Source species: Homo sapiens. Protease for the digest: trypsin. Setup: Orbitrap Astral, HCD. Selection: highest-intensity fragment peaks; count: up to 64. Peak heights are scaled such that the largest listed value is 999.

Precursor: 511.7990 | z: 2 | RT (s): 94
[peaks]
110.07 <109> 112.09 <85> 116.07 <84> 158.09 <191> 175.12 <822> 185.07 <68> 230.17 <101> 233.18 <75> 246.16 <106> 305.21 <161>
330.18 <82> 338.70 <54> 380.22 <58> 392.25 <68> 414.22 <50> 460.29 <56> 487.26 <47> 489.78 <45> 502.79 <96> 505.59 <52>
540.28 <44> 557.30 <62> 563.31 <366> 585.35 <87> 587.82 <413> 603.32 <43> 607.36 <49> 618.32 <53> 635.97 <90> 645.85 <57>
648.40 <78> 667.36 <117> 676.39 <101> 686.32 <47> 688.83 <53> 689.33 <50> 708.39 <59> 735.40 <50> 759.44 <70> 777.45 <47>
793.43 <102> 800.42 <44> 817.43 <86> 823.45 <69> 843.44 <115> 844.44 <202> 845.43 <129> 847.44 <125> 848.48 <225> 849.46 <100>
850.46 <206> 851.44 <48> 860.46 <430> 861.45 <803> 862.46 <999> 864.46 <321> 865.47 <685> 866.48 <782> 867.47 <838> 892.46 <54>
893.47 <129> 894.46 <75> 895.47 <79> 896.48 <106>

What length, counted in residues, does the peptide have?
7 amino acid residues.

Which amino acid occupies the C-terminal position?
Arginine, i.e. R.

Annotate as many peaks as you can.
y1 +R 175.12 | y2 +A 246.16 | y4 +IT 460.29 | b1 +(tmtpro)-S 392.25 | b3 +GN 563.31 | b4 +I 676.39 | b5 +T 777.45 | b6 +A 848.48 | y1-NH3 158.09 | y3-NH3 330.18 | y5-NH3 557.30 | b5-H2O 759.44 | a4 648.40 | parent-H2O++ 502.79 | immonium R-NH3 112.09 | intact tag 305.21

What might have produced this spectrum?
{"(tmtpro)-SGNITAR": "firm"}

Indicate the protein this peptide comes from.
Ferry endosomal RAB5 effector complex subunit 3 (FERRY3, Q9NQ89), residues 440 to 446.